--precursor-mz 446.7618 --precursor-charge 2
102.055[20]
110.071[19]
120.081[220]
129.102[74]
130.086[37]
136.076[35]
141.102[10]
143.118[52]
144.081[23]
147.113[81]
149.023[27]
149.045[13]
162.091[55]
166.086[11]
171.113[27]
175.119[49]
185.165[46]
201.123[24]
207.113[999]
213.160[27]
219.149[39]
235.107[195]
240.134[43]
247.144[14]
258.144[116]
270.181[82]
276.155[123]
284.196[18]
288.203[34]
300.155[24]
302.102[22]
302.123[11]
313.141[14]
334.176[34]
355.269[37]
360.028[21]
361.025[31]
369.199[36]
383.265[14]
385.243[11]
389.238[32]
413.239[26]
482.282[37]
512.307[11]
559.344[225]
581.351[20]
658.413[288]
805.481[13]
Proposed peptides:
* SFVLGIEK (confidence 0.99)
Molecular formula: C42H69N9O12
Mass error: +2.8 ppm
Bond coverage: 6 of 7
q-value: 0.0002
Residues whose order the peaks leave open: L4-G5
Annotated peaks: 102.055: E immonium, 120.081: F immonium, 129.102: y1-H2O, 130.086: y1-NH3, 143.118: int LG-CO, 147.113: y1, 171.113: int LG, 185.165: int VL-CO, 207.113: a2, 213.160: int VL, 219.149: int FV-CO, 235.107: b2, 247.144: int FV, 258.144: y2-H2O, 270.181: int VLG, 276.155: y2, 284.196: int LGI, 300.155: int GIE, 334.176: b3, 383.265: int VLGI, 389.238: y3, 413.239: int LGIE, 559.344: y5, 658.413: y6, 805.481: y7

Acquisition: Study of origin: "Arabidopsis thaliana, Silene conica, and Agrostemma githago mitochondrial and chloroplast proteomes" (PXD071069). Sample conditions: organism: Arabidopsis thaliana; strain: Col-0; material: purified chloroplasts from rosette leaves; time: about 9 weeks after sowing; medium: potting mix, short day (10 h light); extract: PreOmics iST lysis, S-trap tryptic digest. The digest was prepared with trypsin. Spectra were recorded on Q Exactive HF using HCD fragmentation.